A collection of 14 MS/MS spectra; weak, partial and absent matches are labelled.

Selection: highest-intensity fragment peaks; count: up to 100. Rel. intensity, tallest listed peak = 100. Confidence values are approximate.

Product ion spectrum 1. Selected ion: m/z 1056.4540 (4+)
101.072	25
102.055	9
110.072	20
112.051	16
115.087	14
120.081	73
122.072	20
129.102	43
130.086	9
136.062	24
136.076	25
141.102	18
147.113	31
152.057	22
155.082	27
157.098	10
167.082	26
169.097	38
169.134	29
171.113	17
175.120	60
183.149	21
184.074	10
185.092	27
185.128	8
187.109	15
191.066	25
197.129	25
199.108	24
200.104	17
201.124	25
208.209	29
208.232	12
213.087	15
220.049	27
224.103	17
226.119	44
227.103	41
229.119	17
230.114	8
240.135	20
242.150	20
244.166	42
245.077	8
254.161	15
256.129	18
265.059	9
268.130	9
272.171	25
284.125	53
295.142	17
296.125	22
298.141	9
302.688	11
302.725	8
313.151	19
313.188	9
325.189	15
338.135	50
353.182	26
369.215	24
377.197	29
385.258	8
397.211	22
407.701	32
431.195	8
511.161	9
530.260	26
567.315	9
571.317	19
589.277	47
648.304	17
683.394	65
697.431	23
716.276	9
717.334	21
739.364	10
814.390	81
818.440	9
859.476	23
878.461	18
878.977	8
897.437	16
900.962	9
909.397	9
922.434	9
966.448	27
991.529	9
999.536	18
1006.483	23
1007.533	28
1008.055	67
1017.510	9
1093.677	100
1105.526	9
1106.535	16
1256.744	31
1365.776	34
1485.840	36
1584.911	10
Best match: IADDEGDIQMGDDDLQFNVADHSEIPEGLST(+79.97)PGAPDMAR selected as M+1
Reliability: 0.45
Alternatives: IADDEGDIQMGDDDLQFNVADHSEIPEGLS(+79.97)TPGAPDMAR selected as M+1 (confidence 0.10)
The peaks do not settle the modification site.
Ion assignments (first sequence): y1 175.120; y3 377.197; y5 589.277; y5++ 295.142; y7 717.334; y8 814.390; y8++ 407.701; b2 185.128; b7 716.276; y9-H3PO4 897.437; immonium Q 101.072; immonium E 102.055; immonium H 110.072; immonium F 120.081

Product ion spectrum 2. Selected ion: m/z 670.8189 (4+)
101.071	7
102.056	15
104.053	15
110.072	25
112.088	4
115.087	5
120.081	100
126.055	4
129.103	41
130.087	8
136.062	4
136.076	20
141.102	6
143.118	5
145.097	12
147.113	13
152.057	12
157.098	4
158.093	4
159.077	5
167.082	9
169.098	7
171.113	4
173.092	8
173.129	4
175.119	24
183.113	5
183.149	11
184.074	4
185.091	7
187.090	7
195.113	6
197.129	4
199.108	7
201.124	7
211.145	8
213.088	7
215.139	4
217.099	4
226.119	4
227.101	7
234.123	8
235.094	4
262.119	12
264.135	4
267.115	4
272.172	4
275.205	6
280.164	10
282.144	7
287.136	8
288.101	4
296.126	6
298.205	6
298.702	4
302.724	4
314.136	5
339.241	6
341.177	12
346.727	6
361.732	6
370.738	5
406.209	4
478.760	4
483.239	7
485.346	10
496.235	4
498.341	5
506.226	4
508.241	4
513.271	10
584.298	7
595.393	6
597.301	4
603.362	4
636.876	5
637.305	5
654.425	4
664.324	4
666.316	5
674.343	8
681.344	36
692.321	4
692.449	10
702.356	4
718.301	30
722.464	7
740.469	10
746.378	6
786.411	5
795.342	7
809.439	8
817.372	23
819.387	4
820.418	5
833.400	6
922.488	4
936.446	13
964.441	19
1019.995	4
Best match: MMSRPDVFPPS(+79.97)PESAETPASPLKK selected as M+1
Reliability: 0.45
Alternatives: MMSRPDVFPPSPESAET(+79.97)PASPLKK selected as M+1 (confidence 0.25); MMSRPDVFPPSPES(+79.97)AETPASPLKK selected as M+1 (confidence 0.15)
The peaks do not settle the modification site.
From protein: Zinc finger C2H2 LYAR-type domain-containing protein (NCU03274, V5IR20)
Ion assignments (first sequence): y1 147.113; y2 275.205; y4 485.346; y7 740.469; y7++ 370.738; b4 506.226; b6 718.301; b7 817.372; b8 964.441; y1-H2O 129.103; y1-NH3 130.087; y7-H2O 722.464; y7-H2O++ 361.732; a2 235.094; a8 936.446; parent-NH3++++ 666.316; internal PES-H2O 296.126; internal PES 314.136; internal PLK 339.241; immonium E 102.056; immonium M 104.053; immonium R-NH3 112.088; immonium F 120.081

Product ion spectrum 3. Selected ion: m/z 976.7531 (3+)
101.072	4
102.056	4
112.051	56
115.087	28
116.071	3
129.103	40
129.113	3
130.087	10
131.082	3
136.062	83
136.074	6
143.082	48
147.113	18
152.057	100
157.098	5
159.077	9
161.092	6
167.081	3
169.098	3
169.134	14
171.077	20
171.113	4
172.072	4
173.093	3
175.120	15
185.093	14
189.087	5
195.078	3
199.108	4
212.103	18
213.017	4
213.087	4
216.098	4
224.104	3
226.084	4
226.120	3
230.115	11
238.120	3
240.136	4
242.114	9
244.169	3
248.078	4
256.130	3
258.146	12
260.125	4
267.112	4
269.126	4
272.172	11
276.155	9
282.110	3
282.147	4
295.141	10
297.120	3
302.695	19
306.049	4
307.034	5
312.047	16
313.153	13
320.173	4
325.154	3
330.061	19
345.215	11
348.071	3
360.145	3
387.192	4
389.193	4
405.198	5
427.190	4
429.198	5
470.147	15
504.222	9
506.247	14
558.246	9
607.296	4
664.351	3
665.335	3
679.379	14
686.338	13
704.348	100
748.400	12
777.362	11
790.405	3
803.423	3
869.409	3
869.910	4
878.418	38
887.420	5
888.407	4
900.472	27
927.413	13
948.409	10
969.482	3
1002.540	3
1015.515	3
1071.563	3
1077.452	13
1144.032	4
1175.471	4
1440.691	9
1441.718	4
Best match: AASTNGSDSSATLKASTES(+79.97)T(+79.97)PVPTTEEK selected as M+1
Reliability: 0.25
Alternatives: AASTNGSDSSATLKAST(+79.97)EST(+79.97)PVPTTEEK selected as M+1 (confidence 0.10); AASTNGSDSSATLKAS(+79.97)TES(+79.97)TPVPTTEEK selected as M+1 (confidence 0.10); AASTNGSDSSATLKAST(+79.97)ES(+79.97)TPVPTTEEK selected as M+1 (confidence 0.10)
The peaks do not settle the modification site.
Ion assignments (first sequence): y1 147.113; y2 276.155; y3 405.198; y4 506.247; y5 607.296; y6 704.348; y7 803.423; y8 900.472; b2 143.082; b3 230.115; y1-H2O 129.103; y1-NH3 130.087; y2-H2O 258.146; y3-H2O 387.192; y6-H2O 686.338; b3-H2O 212.103; b4-H2O 313.153; b5-H2O 427.190; a2 115.087; internal AST-H2O 242.114; internal AST 260.125; internal PTTE 429.198; internal PTTEE 558.246; immonium E 102.056

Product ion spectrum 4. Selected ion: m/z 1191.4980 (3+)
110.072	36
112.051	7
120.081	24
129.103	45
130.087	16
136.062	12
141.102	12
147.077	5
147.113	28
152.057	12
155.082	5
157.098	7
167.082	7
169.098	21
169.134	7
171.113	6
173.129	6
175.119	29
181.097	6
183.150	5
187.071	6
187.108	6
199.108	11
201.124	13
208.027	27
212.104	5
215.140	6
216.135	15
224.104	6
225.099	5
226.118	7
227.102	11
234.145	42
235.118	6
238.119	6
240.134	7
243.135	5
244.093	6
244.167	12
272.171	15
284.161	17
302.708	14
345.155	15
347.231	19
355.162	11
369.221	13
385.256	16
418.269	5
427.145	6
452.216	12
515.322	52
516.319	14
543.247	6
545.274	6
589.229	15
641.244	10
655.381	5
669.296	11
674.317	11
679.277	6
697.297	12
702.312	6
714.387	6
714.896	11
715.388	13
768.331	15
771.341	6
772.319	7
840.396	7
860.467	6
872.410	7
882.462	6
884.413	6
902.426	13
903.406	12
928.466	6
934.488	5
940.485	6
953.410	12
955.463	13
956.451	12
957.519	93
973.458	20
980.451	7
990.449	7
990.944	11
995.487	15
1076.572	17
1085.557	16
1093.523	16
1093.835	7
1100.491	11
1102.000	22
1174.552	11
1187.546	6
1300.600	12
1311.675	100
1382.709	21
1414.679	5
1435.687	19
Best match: GNDSVSHANAFSLLADAGDHPGS(+79.97)PPS(+79.97)ASAS(+79.97)PALSK
Reliability: 0.60
Alternatives: GNDSVSHANAFSLLADAGDHPGS(+79.97)PPSAS(+79.97)AS(+79.97)PALSK (confidence 0.20)
The peaks do not settle the modification site.
Ion assignments (first sequence): y1 147.113; y2 234.145; y3 347.231; y4 418.269; y5 515.322; y8 840.396; b7 697.297; b8 768.331; b10 953.410; b11 1100.491; b13 1300.600; b20++ 990.449; y1-H2O 129.103; y1-NH3 130.087; y2-H2O 216.135; y4-NH3++ 201.124; y7-H3PO4 655.381; y10-H3PO4 980.451; y12-H3PO4 1174.552; b7-H2O 679.277; b23-H3PO4++ 1102.000; a7 669.296; internal DAG 244.093; immonium H 110.072; immonium F 120.081; b20++ M+1 990.944

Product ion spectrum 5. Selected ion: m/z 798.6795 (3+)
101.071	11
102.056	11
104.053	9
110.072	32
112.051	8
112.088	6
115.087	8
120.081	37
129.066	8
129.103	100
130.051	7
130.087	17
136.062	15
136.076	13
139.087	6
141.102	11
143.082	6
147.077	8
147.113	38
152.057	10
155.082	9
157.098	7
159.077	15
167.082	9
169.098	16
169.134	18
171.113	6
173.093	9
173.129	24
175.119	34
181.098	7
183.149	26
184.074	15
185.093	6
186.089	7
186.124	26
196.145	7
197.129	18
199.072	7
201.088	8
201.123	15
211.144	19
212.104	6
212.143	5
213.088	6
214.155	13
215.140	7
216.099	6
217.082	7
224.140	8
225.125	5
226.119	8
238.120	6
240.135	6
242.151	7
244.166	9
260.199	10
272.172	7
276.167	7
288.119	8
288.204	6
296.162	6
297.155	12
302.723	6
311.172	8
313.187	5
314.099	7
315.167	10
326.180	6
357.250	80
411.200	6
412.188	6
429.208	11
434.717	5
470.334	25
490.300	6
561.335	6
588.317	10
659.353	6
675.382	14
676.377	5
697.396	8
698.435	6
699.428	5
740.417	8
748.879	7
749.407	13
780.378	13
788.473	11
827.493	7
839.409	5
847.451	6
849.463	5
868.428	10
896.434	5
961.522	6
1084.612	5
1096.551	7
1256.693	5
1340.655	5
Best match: GKENS(+79.97)SGSKS(+79.97)EDEAELDIPLK selected as M+1
Reliability: 0.30
Alternatives: GKENSSGS(+79.97)KS(+79.97)EDEAELDIPLK selected as M+1 (confidence 0.25); GKENSS(+79.97)GSKS(+79.97)EDEAELDIPLK selected as M+1 (confidence 0.15); GKENS(+79.97)SGS(+79.97)KSEDEAELDIPLK selected as M+1 (confidence 0.10)
The peaks do not settle the modification site.
From protein: Uncharacterized protein (NCU01944, Q7SDZ2)
Ion assignments (first sequence): y1 147.113; y2 260.199; y3 357.250; y4 470.334; y7 827.493; b2 186.124; b3 315.167; b4 429.208; y1-H2O 129.103; y1-NH3 130.087; y12-H3PO4 1340.655; b2-NH3 169.098; b3-H2O 297.155; b4-H2O 411.200; b4-NH3 412.188; immonium E 102.056

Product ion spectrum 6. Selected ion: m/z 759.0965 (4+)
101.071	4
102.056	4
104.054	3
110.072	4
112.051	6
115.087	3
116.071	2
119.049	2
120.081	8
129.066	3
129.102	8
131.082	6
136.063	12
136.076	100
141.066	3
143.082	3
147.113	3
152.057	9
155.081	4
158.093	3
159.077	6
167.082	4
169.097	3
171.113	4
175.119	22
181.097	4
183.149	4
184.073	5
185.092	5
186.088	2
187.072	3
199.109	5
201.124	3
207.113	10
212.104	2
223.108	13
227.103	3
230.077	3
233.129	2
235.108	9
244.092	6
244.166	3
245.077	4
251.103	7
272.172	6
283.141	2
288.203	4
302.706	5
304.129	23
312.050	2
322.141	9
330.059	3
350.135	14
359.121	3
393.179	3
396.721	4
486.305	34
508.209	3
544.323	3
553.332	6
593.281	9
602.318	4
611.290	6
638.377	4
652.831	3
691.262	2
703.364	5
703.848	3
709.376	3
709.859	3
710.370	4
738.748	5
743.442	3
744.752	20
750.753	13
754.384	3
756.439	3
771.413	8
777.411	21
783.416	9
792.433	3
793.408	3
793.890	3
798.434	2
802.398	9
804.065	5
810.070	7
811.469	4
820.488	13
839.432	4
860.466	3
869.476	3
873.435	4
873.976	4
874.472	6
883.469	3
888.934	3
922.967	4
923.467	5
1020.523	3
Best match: ASYADPGS(+79.97)GRSS(+79.97)PGPLAVPSRPVT(+79.97)PTLR
Reliability: 0.35
Alternatives: ASYADPGSGRS(+79.97)S(+79.97)PGPLAVPSRPVT(+79.97)PTLR (confidence 0.30); ASYADPGS(+79.97)GRSS(+79.97)PGPLAVPS(+79.97)RPVTPTLR (confidence 0.10); ASYADPGSGRS(+79.97)S(+79.97)PGPLAVPS(+79.97)RPVTPTLR (confidence 0.05)
The peaks do not settle the modification site.
From protein: alpha-1,3-glucan synthase (NCU08132, Q7S4J9)
Ion assignments (first sequence): y1 175.119; y2 288.203; y4 486.305; y10++ 602.318; y14++ 792.433; y16++ 869.476; b2 159.077; b3 322.141; b4 393.179; b5 508.209; y1-NH3 158.093; y10-H3PO4++ 553.332; y12-H3PO4++ 638.377; y16-H3PO4++ 820.488; y16-H2O++ 860.466; b2-H2O 141.066; b3-H2O 304.129; a2 131.082; internal YAD 350.135; immonium Y 136.076

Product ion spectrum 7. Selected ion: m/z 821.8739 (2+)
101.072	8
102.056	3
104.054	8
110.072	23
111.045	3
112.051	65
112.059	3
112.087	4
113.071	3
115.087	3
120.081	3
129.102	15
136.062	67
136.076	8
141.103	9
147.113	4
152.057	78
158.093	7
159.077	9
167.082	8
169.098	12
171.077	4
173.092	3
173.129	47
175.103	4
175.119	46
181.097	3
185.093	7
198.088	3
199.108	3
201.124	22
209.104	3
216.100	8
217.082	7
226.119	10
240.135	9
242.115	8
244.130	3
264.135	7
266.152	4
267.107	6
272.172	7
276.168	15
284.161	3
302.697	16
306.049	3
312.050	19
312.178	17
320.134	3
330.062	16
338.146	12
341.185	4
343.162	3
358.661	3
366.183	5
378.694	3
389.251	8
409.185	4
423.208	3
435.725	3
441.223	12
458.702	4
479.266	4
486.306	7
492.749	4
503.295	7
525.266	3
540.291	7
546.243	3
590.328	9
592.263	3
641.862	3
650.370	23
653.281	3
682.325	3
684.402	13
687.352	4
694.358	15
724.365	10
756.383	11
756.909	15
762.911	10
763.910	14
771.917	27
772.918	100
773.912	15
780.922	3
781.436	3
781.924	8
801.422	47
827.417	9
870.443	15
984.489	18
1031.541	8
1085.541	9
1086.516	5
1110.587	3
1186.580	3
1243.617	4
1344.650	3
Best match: SLTGTTNS(+79.97)PNSNLTR
Reliability: 0.99
Matched intensity: 25% | From protein: Pathway-specific nitrogen regulator (NCU05411, Q1K8R3) | Termini: one end was not made by the enzyme
Ion assignments: y1 175.119; y2 276.168; y3 389.251; y4 503.295; y5 590.328; y7 801.422; y10++ 592.263; b2 201.124; y1-NH3 158.093; y6-NH3 687.352; y8-H3PO4 870.443; y8-H3PO4++ 435.725; y9-H3PO4 984.489; y9-H3PO4++ 492.749; y10-H3PO4 1085.541; y11-H3PO4 1186.580; y12-H3PO4 1243.617; y13-H3PO4 1344.650; b3-H2O 284.161; b4-H2O 341.185; a2 173.129; immonium R-NH3 112.087

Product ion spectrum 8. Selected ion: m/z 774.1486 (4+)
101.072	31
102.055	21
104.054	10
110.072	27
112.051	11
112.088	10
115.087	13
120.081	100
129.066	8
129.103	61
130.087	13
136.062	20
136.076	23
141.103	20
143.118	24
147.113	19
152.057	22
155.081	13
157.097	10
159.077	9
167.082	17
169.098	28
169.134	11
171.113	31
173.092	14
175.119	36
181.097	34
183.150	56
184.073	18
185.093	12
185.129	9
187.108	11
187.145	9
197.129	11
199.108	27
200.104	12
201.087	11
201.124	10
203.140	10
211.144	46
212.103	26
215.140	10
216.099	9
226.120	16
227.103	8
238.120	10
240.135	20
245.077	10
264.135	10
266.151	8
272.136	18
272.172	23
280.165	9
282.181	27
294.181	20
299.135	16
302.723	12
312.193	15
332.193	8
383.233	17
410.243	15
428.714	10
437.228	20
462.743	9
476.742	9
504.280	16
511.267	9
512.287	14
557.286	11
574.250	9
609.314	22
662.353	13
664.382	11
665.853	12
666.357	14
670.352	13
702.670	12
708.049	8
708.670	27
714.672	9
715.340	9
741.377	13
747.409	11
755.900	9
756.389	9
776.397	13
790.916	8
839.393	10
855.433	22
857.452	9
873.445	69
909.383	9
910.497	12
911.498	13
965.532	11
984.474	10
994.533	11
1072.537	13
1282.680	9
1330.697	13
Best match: KEATEAGVS(+79.97)PPPALPTLAPIAQPNSAATNAK selected as M+1
Reliability: 0.80
Alternatives: KEAT(+79.97)EAGVSPPPALPTLAPIAQPNSAATNAK selected as M+1 (confidence 0.05)
The peaks do not settle the modification site.
From protein: IEC3 subunit of the Ino80 complex, chromatin re-modelling-domain-containing protein (NCU03858, Q7RW76)
Ion assignments (first sequence): y1 147.113; y3 332.193; y5 504.280; y7 662.353; y8 776.397; y9 873.445; y9++ 437.228; y11 1072.537; y13 1282.680; b11++ 574.250; y1-H2O 129.103; y1-NH3 130.087; y2-NH3 201.124; y9-NH3++ 428.714; y10-NH3 984.474; b2-H2O 240.135; b9-H3PO4 855.433; b10-H3PO4++ 476.742; b13-H3PO4++ 609.314; b14-H3PO4 1330.697; b14-H3PO4++ 665.853; immonium Q 101.072; immonium E 102.055; b14-H3PO4++ M+1 666.357

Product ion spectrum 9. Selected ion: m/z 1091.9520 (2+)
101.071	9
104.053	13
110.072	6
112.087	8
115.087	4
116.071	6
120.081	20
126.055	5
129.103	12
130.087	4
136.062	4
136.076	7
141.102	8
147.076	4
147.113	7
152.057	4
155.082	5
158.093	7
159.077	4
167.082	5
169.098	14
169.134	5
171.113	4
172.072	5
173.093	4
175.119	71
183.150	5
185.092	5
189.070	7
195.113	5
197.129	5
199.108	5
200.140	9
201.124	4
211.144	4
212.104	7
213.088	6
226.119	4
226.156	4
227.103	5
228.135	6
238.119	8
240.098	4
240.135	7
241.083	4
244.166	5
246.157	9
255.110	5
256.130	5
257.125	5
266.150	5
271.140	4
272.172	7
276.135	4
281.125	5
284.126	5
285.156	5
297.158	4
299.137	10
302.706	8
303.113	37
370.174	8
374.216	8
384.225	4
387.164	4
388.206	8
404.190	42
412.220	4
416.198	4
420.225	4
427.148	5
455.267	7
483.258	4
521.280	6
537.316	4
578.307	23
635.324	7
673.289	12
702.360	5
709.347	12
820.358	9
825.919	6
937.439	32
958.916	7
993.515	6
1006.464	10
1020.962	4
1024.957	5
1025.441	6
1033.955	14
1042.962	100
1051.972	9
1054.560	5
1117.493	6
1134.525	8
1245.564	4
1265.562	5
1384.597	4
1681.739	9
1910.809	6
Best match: MGNIDGSFQQS(+79.97)PMMGFQAR selected as M+1
Reliability: 0.98
Matched intensity: 32% | From protein: CP2 transcription factor (csp-2, V5IKI9)
Ion assignments: y1 175.119; y2 246.157; y3 374.216; y4 521.280; y5 578.307; y6 709.347; y8 937.439; b2 189.070; b3 303.113; b4 416.198; y1-NH3 158.093; y9-H3PO4 1006.464; y10-H3PO4 1134.525; internal GNI 285.156; immonium Q 101.071; immonium M 104.053; immonium R-NH3 112.087; immonium F 120.081

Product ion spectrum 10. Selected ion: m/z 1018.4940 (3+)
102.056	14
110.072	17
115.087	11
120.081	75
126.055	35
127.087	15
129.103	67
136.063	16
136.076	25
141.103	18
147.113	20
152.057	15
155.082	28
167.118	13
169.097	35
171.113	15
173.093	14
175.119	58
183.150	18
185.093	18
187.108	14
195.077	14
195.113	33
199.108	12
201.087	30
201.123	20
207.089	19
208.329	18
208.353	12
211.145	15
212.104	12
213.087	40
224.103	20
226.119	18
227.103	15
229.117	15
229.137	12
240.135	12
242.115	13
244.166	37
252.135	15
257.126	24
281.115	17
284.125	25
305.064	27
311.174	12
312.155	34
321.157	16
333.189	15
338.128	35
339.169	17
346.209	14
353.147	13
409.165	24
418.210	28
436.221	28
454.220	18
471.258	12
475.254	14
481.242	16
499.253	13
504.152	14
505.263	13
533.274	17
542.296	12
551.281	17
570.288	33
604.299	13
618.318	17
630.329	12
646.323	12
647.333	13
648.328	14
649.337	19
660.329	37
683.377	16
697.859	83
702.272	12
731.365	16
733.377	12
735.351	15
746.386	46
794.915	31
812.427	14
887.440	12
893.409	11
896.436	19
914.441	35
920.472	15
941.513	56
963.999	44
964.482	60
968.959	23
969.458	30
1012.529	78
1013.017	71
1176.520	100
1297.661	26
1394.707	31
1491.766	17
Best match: ASTSSQSRPAPARPPHKHGSIS(+79.97)EKSSER selected as M+1
Reliability: 0.25
Alternatives: ASTSSQSRPAPARPPHKHGS(+79.97)ISEKSSER selected as M+1 (confidence 0.20); ASTSSQSRPAPARPPHKHGSISEKS(+79.97)SER selected as M+1 (confidence 0.10); ASTSSQSRPAPARPPHKHGSISEKSS(+79.97)ER selected as M+1 (confidence 0.05)
The peaks do not settle the modification site.
Ion assignments (first sequence): y1 175.119; b13 1297.661; b13++ 649.337; b14 1394.707; b14++ 697.859; b15 1491.766; b15++ 746.386; b3-H2O 242.115; immonium E 102.056; immonium H 110.072

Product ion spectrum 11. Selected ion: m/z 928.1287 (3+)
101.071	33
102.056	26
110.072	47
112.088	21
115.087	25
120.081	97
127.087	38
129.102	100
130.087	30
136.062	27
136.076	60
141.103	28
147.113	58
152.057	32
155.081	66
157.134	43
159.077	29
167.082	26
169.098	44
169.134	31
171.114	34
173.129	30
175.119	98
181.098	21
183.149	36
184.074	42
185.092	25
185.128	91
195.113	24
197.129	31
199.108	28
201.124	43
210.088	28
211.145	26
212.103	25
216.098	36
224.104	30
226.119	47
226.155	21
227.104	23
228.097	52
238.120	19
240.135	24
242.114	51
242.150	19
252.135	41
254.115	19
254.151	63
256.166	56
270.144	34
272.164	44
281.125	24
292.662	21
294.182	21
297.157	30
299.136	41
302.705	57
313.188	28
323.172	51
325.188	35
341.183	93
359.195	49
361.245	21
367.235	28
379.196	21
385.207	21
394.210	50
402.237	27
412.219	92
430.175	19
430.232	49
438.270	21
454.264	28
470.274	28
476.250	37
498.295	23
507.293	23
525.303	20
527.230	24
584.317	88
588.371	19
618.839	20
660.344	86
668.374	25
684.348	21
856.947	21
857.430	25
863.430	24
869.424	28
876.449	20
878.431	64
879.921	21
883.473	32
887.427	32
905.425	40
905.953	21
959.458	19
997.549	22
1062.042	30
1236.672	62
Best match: ASSIALPGSMGPPPTT(+79.97)PAAGSQHNLTIK selected as M+1
Reliability: 0.55
Alternatives: ASSIALPGS(+79.97)MGPPPTTPAAGSQHNLTIK selected as M+1 (confidence 0.20); ASSIALPGSMGPPPT(+79.97)TPAAGSQHNLTIK selected as M+1 (confidence 0.15)
The peaks do not settle the modification site.
From protein: SWI-SNF complex subunit (snf5, Q7RXT7)
Ion assignments (first sequence): y1 147.113; y3 361.245; y5 588.371; y9 997.549; y12 1236.672; y12++ 618.839; b2 159.077; b4 359.195; b5 430.232; y1-H2O 129.102; y1-NH3 130.087; b3-H2O 228.097; b4-H2O 341.183; b5-H2O 412.219; b6-H2O 525.303; a5 402.237; internal AGS 216.098; internal PGS-H2O 224.104; internal PAA 240.135; internal PGS 242.114; internal GPP 252.135; internal PAAG 297.157; internal PGSMG 430.175; internal PGSMGP 527.230; immonium Q 101.071; immonium H 110.072

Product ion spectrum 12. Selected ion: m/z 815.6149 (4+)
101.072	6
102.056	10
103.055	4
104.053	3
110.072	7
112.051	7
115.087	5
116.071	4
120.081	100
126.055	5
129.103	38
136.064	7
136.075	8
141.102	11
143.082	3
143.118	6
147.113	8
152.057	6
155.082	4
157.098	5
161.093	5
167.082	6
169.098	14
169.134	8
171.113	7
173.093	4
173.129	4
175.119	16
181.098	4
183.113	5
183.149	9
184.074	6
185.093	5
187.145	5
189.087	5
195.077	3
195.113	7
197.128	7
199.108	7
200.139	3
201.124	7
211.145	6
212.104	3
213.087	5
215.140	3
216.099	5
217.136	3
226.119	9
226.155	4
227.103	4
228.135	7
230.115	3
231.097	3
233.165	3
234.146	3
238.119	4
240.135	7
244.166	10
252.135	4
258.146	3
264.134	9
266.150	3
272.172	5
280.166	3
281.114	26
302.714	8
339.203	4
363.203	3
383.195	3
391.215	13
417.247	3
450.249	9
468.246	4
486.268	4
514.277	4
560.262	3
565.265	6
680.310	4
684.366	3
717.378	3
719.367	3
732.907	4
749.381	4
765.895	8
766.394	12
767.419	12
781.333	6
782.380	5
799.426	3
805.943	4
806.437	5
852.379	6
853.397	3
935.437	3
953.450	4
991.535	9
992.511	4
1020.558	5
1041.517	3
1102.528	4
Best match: TSPTKEDAAGSSSKPQISGPDS(+79.97)PTATDDGFAR selected as M+1
Reliability: 0.40
Alternatives: TSPTKEDAAGSSSKPQIS(+79.97)GPDSPTATDDGFAR selected as M+1 (confidence 0.10); TSPTKEDAAGSSSKPQISGPDSPT(+79.97)ATDDGFAR selected as M+1 (confidence 0.05)
The peaks do not settle the modification site.
Ion assignments (first sequence): y1 175.119; y4 450.249; y5 565.265; y6 680.310; y7 781.333; y8 852.379; y9 953.450; b2 189.087; b5++ 258.146; y9-H2O 935.437; y11-H3PO4++ 560.262; a2 161.093; internal AGS 216.099; internal PQI 339.203; immonium Q 101.072; immonium E 102.056; immonium F 120.081

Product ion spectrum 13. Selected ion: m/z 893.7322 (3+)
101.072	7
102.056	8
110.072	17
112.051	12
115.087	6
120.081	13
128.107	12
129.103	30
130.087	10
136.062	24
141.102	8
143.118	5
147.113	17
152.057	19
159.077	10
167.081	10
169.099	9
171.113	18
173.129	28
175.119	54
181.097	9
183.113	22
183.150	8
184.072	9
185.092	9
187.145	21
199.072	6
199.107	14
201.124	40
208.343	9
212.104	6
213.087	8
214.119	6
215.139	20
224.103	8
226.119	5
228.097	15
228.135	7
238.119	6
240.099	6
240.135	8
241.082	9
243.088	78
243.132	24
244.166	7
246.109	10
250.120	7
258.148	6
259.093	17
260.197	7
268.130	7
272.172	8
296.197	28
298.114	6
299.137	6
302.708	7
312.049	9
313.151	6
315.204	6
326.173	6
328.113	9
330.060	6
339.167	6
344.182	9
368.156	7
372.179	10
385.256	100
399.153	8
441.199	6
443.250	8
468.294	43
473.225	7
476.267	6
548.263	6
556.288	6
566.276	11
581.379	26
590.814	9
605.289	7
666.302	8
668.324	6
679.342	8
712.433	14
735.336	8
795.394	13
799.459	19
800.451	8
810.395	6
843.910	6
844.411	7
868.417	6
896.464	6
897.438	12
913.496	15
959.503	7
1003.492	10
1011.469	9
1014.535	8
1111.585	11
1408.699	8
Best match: VTIEESASSAVNGGS(+79.97)PTNSMLT(+79.97)PIR selected as M+1
Reliability: 0.65
Alternatives: VTIEES(+79.97)ASSAVNGGSPTNSMLT(+79.97)PIR selected as M+1 (confidence 0.10); VTIEESAS(+79.97)SAVNGGSPTNSMLT(+79.97)PIR selected as M+1 (confidence 0.10); VTIEESASS(+79.97)AVNGGSPTNSMLT(+79.97)PIR selected as M+1 (confidence 0.05)
The peaks do not settle the modification site.
From protein: Mevalonate kinase (NCU03633, Q1K7Q1)
Ion assignments (first sequence): y1 175.119; y3 385.256; y4 566.276; y6 810.395; y8 1011.469; y10++ 605.289; b2 201.124; b4 443.250; y4-H3PO4 468.294; y4-H2O 548.263; y5-H3PO4 581.379; y8-H3PO4 913.496; y9-H3PO4 1014.535; y10-H3PO4 1111.585; b2-H2O 183.113; b3-H2O 296.197; a2 173.129; internal SAS-H2O 228.097; internal SAS 246.109; internal PTN 313.151; internal TIE-H2O 326.173; internal TIE 344.182; internal IEE 372.179; internal TIEE 473.225; immonium E 102.056

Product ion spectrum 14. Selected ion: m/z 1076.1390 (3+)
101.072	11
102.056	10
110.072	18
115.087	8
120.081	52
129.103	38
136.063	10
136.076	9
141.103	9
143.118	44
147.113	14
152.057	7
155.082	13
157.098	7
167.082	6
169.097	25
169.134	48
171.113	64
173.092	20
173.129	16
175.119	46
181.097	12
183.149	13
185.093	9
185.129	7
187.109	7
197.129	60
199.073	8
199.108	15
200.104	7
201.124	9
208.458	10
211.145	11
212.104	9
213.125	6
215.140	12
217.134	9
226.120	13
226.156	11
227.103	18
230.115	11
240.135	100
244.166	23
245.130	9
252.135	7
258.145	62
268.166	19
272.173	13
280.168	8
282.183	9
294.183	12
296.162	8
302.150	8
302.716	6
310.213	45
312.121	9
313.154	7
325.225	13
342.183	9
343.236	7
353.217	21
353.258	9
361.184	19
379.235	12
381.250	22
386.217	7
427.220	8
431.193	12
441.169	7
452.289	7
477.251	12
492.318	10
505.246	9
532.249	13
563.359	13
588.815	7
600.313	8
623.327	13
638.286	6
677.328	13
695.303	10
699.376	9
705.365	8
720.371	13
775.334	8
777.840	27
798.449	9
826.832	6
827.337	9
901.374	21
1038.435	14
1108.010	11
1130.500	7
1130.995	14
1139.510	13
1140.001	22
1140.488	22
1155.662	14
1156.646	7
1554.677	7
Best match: AVSLPVLAPGFENGGTS(+79.97)PNSLHGS(+79.97)NEGNGER selected as M+2
Reliability: 0.35
Alternatives: AVSLPVLAPGFENGGTSPNS(+79.97)LHGS(+79.97)NEGNGER selected as M+2 (confidence 0.30); AVSLPVLAPGFENGGT(+79.97)SPNSLHGS(+79.97)NEGNGER selected as M+2 (confidence 0.05)
The peaks do not settle the modification site.
Ion assignments (first sequence): y1 175.119; y3 361.184; y3++ 181.097; y5 532.249; y7 775.334; b2 171.113; b3 258.145; y9-H3PO4 901.374; y10-H3PO4 1038.435; b3-H2O 240.135; b4-H2O 353.217; a2 143.118; internal APG 226.120; internal LAP 282.183; internal PGF 302.150; internal LPV 310.213; internal PVLA 381.250; internal PGFE 431.193; immonium E 102.056; immonium H 110.072; immonium F 120.081

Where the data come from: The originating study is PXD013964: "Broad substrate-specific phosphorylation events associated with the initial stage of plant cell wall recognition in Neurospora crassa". Material from Neurospora crassa was analysed. The proteins had been digested by trypsin. The data come from Q Exactive.